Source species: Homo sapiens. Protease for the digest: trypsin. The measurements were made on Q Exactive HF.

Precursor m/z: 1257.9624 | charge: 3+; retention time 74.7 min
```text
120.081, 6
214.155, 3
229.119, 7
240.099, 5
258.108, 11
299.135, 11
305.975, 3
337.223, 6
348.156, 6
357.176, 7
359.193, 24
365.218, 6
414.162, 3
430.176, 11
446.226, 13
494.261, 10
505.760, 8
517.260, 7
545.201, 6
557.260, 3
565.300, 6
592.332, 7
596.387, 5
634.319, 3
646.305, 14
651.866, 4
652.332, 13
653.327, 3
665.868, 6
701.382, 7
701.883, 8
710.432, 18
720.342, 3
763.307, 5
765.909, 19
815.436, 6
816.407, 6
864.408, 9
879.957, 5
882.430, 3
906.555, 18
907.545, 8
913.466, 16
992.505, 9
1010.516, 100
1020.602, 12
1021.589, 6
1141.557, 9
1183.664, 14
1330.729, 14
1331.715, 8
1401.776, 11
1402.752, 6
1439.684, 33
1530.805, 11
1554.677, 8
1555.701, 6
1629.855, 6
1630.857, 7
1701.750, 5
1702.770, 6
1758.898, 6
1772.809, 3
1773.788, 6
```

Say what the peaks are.
359.193 -> y3, 446.226 -> y4, 517.260 -> y5, 646.305 -> y6, 816.407 -> y8, 913.466 -> y9, 1010.516 -> y10, 505.760 -> y10(2+), 1141.557 -> y11, 1439.684 -> y14, 720.342 -> y14(2+), 1701.750 -> y16, 1772.809 -> y17, 596.387 -> b5, 710.432 -> b6, 906.555 -> b8, 1020.602 -> b9, 1183.664 -> b10, 592.332 -> b10(2+), 1330.729 -> b11, 665.868 -> b11(2+), 1401.776 -> b12, 701.382 -> b12(2+), 1530.805 -> b13, 765.909 -> b13(2+), 1629.855 -> b14, 815.436 -> b14(2+), 1758.898 -> b15, 879.957 -> b15(2+), 992.505 -> y10-H2O, 229.119 -> internal EV, 240.099 -> internal EQ-H2O, 258.108 -> internal EQ, 299.135 -> internal PSN, 348.156 -> internal FAE, 357.176 -> internal VEQ, 365.218 -> internal PPGI, 414.162 -> internal DPSN, 430.176 -> internal PSNM, 494.261 -> internal PPGIE, 565.300 -> internal PPGIEA, 120.081 -> immonium F, 701.883 -> b12(2+) M+1, 1630.857 -> b14 M+1

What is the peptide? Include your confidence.
- LVLNRNPVNYFAEVEQIAFDPSNMPPGIEASPDK, 99%